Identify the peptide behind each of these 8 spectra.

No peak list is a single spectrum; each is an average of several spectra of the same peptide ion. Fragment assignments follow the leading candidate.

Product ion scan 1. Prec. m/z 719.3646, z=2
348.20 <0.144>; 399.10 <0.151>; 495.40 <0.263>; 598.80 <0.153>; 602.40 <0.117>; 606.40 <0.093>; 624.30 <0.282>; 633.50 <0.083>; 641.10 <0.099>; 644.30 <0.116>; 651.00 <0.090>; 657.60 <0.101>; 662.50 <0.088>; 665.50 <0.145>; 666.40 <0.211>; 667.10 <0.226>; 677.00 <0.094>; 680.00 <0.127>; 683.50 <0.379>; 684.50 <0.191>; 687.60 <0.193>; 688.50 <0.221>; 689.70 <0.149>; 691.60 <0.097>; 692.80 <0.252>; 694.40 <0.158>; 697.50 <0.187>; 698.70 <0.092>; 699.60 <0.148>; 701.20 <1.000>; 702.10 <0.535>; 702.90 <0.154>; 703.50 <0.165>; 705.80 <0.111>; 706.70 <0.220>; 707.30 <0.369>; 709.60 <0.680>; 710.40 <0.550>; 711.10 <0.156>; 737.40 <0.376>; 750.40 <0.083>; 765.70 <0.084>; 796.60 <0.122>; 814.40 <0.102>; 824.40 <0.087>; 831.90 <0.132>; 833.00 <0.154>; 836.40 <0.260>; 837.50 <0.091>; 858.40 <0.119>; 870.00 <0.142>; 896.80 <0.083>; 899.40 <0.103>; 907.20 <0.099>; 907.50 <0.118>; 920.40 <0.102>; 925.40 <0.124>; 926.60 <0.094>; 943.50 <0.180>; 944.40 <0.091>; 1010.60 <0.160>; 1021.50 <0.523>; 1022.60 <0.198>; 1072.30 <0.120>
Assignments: 348.20 [y(3)], 495.40 [y(4)], 624.30 [y(5)], 737.40 [y(6)], 836.40 [y(7)], 907.50 [y(8)], 1021.50 [y(9)], 701.20 [b(7)], 814.40 [b(8)], 943.50 [b(9)], 399.10 [b(4)-H2O], 702.10 [b(7) M+1], 837.50 [y(7) M+1], 944.40 [b(9) M+1], 1022.60 [y(9) M+1]
Ranked matches:
  DTTVNAVLEFSNK	very strong, 99%
Mods: none; Calculated mass: 1436.7147 Da; Bond coverage: 7 of 12; Source protein: Dolichyl-phosphate beta-glucosyltransferase (alg5, O60061); Location: 114-126; Organism: Schizosaccharomyces pombe

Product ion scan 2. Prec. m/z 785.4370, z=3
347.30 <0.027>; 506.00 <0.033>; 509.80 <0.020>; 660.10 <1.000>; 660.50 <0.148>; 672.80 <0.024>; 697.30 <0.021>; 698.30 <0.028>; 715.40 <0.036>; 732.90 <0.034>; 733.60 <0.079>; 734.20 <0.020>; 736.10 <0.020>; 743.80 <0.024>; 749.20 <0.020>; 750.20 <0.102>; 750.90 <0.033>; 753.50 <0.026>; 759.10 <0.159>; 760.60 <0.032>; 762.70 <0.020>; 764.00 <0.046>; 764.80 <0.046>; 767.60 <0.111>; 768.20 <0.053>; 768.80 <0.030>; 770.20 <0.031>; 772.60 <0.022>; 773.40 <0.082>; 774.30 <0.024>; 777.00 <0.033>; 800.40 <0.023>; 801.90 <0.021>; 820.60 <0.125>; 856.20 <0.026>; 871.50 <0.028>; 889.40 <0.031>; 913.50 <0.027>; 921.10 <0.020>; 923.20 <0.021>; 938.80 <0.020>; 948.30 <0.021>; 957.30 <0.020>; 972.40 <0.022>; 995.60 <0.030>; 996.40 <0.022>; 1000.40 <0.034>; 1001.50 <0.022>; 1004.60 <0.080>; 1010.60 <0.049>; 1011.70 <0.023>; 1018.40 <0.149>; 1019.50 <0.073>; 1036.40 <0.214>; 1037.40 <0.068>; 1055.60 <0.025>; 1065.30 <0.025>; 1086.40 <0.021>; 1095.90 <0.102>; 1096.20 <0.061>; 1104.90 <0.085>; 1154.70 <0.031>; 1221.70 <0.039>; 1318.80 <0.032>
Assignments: 347.30 [y(3)], 800.40 [y(7)], 1010.60 [y(9)], 1221.70 [y(11)], 1318.80 [y(12)], 660.10 [y(12)^2], 733.60 [y(13)^2], 777.00 [y(14)^2], 820.60 [y(15)^2], 715.40 [b(7)], 889.40 [b(9)], 1036.40 [b(10)], 672.80 [b(13)^2], 1004.60 [b(19)^2], 1104.90 [b(21)^2], 697.30 [b(7)-H2O], 698.30 [b(7)-NH3], 1018.40 [b(10)-H2O], 1011.70 [y(9) M+1], 1037.40 [b(10) M+1]
Ranked matches:
  IINTSDASSFPPNPILQVLTVK	very strong, 99%
Mods: none; Calculated mass: 2353.2893 Da; Bond coverage: 9 of 21; Source protein: Replication factor A protein 1 (ssb1, Q92372); Location: 12-33; Organism: Schizosaccharomyces pombe

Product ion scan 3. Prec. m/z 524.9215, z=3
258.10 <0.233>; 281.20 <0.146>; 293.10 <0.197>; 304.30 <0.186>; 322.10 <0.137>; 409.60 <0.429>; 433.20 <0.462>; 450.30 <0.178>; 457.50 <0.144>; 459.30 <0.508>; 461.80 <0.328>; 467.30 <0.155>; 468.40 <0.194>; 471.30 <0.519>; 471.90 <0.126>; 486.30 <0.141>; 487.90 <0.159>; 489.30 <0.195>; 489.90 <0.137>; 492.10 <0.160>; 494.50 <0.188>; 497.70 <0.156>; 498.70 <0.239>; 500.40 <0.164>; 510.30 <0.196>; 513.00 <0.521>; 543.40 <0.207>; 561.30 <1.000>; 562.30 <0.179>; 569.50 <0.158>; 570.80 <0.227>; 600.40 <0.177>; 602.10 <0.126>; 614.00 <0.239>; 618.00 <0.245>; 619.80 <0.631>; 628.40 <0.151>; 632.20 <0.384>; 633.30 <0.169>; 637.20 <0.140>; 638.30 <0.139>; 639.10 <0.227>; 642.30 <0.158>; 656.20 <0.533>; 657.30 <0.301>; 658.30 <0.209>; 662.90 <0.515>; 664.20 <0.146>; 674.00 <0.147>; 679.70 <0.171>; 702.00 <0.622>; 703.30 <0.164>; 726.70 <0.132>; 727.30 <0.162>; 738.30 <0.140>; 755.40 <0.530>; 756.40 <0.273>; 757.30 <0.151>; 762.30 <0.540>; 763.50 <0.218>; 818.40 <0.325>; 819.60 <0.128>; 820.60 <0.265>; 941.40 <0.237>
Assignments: 304.30 [y(2)], 433.20 [y(3)], 561.30 [y(4)], 632.20 [y(5)], 703.30 [y(6)], 818.40 [y(7)], 409.60 [y(7)^2], 459.30 [y(8)^2], 702.00 [y(12)^2], 656.20 [b(6)], 755.40 [b(7)], 941.40 [b(9)], 471.30 [b(9)^2], 570.80 [b(11)^2], 562.30 [y(4) M+1], 633.30 [y(5) M+1], 657.30 [b(6) M+1], 756.40 [b(7) M+1], 819.60 [y(7) M+1]
Ranked matches:
  GIENEIVDAAQEER	very strong, 99%
Mods: none; Calculated mass: 1571.7427 Da; Bond coverage: 8 of 13; Source protein: Chorismate mutase (aro7, O13739); Location: 182-195; Organism: Schizosaccharomyces pombe

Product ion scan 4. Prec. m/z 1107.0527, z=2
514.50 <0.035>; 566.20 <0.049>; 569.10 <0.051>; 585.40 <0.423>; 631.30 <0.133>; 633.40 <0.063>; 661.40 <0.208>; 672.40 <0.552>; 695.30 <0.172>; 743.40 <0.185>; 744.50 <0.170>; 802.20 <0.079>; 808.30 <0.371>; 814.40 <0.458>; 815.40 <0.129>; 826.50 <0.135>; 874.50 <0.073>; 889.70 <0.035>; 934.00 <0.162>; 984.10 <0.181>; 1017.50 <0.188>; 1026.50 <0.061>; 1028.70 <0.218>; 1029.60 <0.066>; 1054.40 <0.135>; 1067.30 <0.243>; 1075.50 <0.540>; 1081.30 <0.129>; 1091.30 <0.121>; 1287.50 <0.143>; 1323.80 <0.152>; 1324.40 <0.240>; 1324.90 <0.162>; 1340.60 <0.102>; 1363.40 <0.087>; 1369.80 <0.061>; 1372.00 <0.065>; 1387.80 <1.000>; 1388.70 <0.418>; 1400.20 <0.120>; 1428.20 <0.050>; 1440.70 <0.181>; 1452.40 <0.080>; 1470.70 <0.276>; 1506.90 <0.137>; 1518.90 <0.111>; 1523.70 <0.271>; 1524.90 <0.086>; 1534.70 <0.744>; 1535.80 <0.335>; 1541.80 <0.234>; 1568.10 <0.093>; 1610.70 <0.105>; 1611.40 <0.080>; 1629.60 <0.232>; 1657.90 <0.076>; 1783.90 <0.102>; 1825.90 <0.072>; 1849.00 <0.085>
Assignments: 585.40 [y(5)], 672.40 [y(6)], 743.40 [y(7)], 814.40 [y(8)], 1028.70 [y(10)], 1387.80 [y(13)], 1534.70 [y(14)], 826.50 [b(7)], 1470.70 [b(13)], 1541.80 [b(14)], 1369.80 [y(13)-H2O], 661.40 [b(6)-H2O], 808.30 [b(7)-H2O], 1523.70 [b(14)-H2O], 1610.70 [b(15)-H2O], 815.40 [y(8) M+1], 1029.60 [y(10) M+1], 1388.70 [y(13) M+1], 1535.80 [y(14) M+1]
Ranked matches:
  IGIM[Oxidation]TFFPM[Oxidation]DTIAASPVNQK	strong, 90%
Mods: oxidation on M4 and oxidation on M9; Calculated mass: 2212.0908 Da; Bond coverage: 7 of 19; Source protein: Structural maintenance of chromosomes protein 1 (psm1, O94383); Location: 572-591; Organism: Schizosaccharomyces pombe

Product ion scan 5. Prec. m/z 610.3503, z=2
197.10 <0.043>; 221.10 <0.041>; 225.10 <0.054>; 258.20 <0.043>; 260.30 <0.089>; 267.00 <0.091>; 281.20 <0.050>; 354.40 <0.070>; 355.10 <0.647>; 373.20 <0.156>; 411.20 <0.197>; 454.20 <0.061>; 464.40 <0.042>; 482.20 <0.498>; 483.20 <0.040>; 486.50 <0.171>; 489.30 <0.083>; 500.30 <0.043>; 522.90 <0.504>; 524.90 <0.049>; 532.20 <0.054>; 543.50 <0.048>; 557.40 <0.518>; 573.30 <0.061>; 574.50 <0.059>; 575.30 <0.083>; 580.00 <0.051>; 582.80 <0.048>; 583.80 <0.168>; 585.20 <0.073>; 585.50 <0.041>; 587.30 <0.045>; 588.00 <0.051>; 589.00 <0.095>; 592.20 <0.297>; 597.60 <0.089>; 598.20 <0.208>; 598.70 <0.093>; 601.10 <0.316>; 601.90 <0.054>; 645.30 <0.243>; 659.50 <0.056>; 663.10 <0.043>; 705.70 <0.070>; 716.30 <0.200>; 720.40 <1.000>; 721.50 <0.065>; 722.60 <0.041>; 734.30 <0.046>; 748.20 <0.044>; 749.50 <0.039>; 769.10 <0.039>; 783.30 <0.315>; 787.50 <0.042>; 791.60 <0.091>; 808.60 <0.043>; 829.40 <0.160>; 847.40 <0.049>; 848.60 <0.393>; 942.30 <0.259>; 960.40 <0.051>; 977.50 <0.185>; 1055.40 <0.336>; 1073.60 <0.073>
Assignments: 260.30 [y(2)], 373.20 [y(3)], 486.50 [y(4)], 557.40 [y(5)], 720.40 [y(6)], 791.60 [y(7)], 848.60 [y(8)], 977.50 [y(9)], 489.30 [y(9)^2], 500.30 [b(5)], 734.30 [b(7)], 847.40 [b(8)], 225.10 [b(2)-H2O], 411.20 [b(4)-H2O], 482.20 [b(5)-H2O], 645.30 [b(6)-H2O], 716.30 [b(7)-H2O], 829.40 [b(8)-H2O], 601.10 [precursor-H2O^2], 483.20 [b(5)-H2O M+1], 721.50 [y(6) M+1]
Ranked matches:
  ELEGAYALLIK	very strong, 99%
Mods: none; Calculated mass: 1218.6860 Da; Bond coverage: 8 of 10; Source protein: Probable glutamine--fructose-6-phosphate aminotransferase [isomerizing] (SPBC12C2.11, Q09740); Location: 170-180; Organism: Schizosaccharomyces pombe

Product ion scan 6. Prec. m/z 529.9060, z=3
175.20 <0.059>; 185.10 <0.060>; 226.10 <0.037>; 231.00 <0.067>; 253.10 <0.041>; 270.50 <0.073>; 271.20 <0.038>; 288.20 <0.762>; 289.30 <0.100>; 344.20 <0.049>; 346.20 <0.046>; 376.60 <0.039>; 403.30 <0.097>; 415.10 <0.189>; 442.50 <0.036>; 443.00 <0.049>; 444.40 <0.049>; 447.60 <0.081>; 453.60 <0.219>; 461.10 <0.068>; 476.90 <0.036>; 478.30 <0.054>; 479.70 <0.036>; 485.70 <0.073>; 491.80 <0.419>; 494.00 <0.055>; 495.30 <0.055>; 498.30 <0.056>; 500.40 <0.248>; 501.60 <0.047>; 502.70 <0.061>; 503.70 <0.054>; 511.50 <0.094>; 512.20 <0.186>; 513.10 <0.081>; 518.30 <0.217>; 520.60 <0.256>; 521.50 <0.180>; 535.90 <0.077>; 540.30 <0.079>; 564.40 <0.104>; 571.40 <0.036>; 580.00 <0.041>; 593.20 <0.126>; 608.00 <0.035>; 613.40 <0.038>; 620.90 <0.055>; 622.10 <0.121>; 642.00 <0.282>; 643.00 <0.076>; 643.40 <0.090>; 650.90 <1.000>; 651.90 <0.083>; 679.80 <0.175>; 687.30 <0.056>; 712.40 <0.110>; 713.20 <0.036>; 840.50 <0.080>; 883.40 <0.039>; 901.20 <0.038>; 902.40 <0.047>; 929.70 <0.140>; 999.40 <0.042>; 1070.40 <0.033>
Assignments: 175.20 [y(1)], 288.20 [y(2)], 403.30 [y(3)], 540.30 [y(4)], 687.30 [y(5)], 902.40 [y(7)], 999.40 [y(8)], 500.40 [y(8)^2], 564.40 [y(9)^2], 622.10 [y(10)^2], 415.10 [y(10)^3], 679.80 [y(11)^2], 453.60 [y(11)^3], 491.80 [y(12)^3], 231.00 [b(2)], 346.20 [b(3)], 461.10 [b(4)], 593.20 [b(10)^2], 650.90 [b(11)^2], 642.00 [b(11)-H2O^2]
Ranked matches:
  DDDDKPTNFHDIR	very strong, 99%
Mods: none; Calculated mass: 1586.6961 Da; Bond coverage: 11 of 12; Source protein: NURS complex subunit pir2 (pir2, O94326); Location: 360-372; Organism: Schizosaccharomyces pombe

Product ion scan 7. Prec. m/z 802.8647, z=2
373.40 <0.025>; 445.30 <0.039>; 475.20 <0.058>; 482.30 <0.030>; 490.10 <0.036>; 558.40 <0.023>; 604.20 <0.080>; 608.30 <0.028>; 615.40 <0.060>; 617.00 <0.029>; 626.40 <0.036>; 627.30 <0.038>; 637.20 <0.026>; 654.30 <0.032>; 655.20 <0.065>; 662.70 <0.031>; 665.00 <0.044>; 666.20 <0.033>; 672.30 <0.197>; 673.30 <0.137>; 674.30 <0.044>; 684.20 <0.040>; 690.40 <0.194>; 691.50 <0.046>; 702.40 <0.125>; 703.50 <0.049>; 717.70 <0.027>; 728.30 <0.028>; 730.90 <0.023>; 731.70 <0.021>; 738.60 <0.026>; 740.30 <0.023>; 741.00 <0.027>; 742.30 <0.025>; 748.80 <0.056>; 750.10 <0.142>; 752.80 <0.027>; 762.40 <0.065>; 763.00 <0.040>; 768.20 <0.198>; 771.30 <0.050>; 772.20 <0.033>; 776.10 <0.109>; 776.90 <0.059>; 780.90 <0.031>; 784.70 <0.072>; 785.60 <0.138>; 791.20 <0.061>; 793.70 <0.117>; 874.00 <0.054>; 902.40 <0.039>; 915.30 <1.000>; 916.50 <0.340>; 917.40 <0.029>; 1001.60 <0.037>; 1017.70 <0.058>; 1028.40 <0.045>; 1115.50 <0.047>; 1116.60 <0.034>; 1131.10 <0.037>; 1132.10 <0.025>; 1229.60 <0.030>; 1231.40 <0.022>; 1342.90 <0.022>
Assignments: 475.20 [y(4)], 604.20 [y(5)], 915.30 [y(8)], 1028.40 [y(9)], 1115.50 [y(10)], 1229.60 [y(11)], 490.10 [b(4)], 690.40 [b(6)], 902.40 [b(8)], 1001.60 [b(9)], 672.30 [b(6)-H2O], 793.70 [precursor-H2O^2], 691.50 [b(6) M+1], 1116.60 [y(10) M+1]
Ranked matches:
  DM[Oxidation]LNSIPDVEGNER	very strong, 99%
Mods: oxidation on M2; Calculated mass: 1603.7148 Da; Bond coverage: 7 of 13; Source protein: DNA replication licensing factor mcm7 (mcm7, O75001); Location: 693-706; Organism: Schizosaccharomyces pombe

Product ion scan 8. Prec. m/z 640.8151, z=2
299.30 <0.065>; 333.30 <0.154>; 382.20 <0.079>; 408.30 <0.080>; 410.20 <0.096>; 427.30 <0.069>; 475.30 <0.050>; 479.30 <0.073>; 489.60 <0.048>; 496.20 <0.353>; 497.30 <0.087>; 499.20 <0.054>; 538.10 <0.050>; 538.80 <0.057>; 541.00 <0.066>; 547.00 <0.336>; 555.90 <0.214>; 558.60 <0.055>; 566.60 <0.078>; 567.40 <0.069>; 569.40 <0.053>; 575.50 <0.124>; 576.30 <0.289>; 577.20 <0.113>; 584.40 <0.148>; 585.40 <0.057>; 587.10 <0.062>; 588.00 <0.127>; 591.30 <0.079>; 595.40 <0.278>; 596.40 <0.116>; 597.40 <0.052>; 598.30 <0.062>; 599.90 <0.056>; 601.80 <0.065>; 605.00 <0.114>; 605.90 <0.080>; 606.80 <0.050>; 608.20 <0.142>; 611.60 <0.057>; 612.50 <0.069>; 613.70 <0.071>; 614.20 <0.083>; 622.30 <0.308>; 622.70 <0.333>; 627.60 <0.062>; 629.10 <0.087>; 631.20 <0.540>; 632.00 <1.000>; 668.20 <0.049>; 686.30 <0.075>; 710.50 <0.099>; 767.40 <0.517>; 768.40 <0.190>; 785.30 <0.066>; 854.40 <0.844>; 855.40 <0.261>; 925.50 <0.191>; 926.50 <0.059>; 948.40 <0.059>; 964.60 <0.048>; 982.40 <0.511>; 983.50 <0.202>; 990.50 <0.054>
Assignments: 333.30 [y(3)], 496.20 [y(4)], 595.40 [y(5)], 710.50 [y(6)], 767.40 [y(7)], 854.40 [y(8)], 925.50 [y(9)], 982.40 [y(10)], 555.90 [y(11)^2], 584.40 [y(12)^2], 299.30 [b(3)], 427.30 [b(5)], 686.30 [b(8)], 785.30 [b(9)], 948.40 [b(10)], 479.30 [y(4)-NH3], 964.60 [y(10)-H2O], 575.50 [y(12)-H2O^2], 410.20 [b(5)-NH3], 668.20 [b(8)-H2O], 632.00 [precursor-H2O^2], 596.40 [y(5) M+1], 855.40 [y(8) M+1], 926.50 [y(9) M+1], 983.50 [y(10) M+1]
Ranked matches:
  IGQGASGDVYSAR	very strong, 99%
Mods: none; Calculated mass: 1279.6157 Da; Bond coverage: 10 of 12; Source protein: Serine/threonine-protein kinase shk1/pak1 (shk1, P50527); Location: 392-404; Organism: Schizosaccharomyces pombe

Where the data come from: Organism(s): Schizosaccharomyces pombe. Fragmentation technique: CID. The fragment scans are low resolution (about ±0.5 m/z).